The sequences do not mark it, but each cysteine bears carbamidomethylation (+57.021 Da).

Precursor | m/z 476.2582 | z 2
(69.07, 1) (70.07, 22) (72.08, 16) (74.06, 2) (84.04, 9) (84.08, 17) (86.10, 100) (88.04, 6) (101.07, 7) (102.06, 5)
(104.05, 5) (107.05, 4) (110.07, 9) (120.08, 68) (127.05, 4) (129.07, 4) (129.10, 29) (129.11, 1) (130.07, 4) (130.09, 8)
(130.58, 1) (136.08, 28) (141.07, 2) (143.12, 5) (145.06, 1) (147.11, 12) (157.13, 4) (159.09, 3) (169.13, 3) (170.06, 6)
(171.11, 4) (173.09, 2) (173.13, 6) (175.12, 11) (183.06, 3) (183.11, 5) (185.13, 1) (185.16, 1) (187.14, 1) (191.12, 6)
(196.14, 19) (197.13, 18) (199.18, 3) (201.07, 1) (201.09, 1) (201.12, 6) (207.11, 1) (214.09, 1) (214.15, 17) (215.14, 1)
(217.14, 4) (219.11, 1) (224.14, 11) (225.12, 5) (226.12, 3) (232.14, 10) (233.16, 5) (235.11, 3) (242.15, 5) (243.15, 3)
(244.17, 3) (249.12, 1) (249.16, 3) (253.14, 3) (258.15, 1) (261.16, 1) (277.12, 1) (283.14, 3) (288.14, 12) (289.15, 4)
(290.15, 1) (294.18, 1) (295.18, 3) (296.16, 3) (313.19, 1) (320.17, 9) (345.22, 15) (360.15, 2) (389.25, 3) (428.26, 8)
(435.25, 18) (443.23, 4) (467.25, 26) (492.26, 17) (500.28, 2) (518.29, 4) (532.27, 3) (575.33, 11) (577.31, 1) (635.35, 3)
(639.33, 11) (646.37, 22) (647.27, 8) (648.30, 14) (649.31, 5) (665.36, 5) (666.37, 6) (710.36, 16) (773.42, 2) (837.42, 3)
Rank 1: QLAFM[+15.9949]LGR
Match confidence: almost certain
Modifications: oxidation on M5 | Molecular formula: C42H70N12O11S | Intensity explained: 52% | Organism: Nasonia vitripennis | Neutral mass: 950.502 Da | Residues whose order the peaks leave open: Q1-L2
Peak assignments:
| m/z | ion |
|---|---|
| 84.04 | Q-NH3 immonium |
| 86.10 | L/I immonium |
| 101.07 | a1 |
| 104.05 | M immonium |
| 120.08 | F immonium |
| 129.11 | R immonium |
| 143.12 | int. LG-CO |
| 157.13 | int. LA-CO |
| 171.11 | int. LG |
| 175.12 | y1 |
| 185.13 | int. LA |
| 191.12 | int. AF-CO |
| 214.15 | a2 |
| 219.11 | int. AF |
| 224.14 | b2-H2O |
| 225.12 | b2-NH3 |
| 232.14 | y2 |
| 242.15 | b2 |
| 295.18 | b3-H2O |
| 296.16 | b3-NH3 |
| 313.19 | b3 |
| 320.17 | y5++ |
| 345.22 | y3 |
| 428.26 | y4-CH4SO |
| 443.23 | b4-NH3 |
| 467.25 | precursor-H2O++ |
| 492.26 | y4 |
| 575.33 | y5-CH4SO |
| 639.33 | y5 |
| 646.37 | y6-CH4SO |
| 710.36 | y6 |
Likely also present: RMPFDLFENKK (3+, m/z 475.58): y1 147.11, y3 389.25, y4 518.29, b4 532.27, y5 665.36

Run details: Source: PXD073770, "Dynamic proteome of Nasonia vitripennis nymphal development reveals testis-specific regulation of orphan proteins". The sample derives from Nasonia vitripennis. Enzyme used for proteolysis: trypsin. The peptides were measured on Q Exactive HF.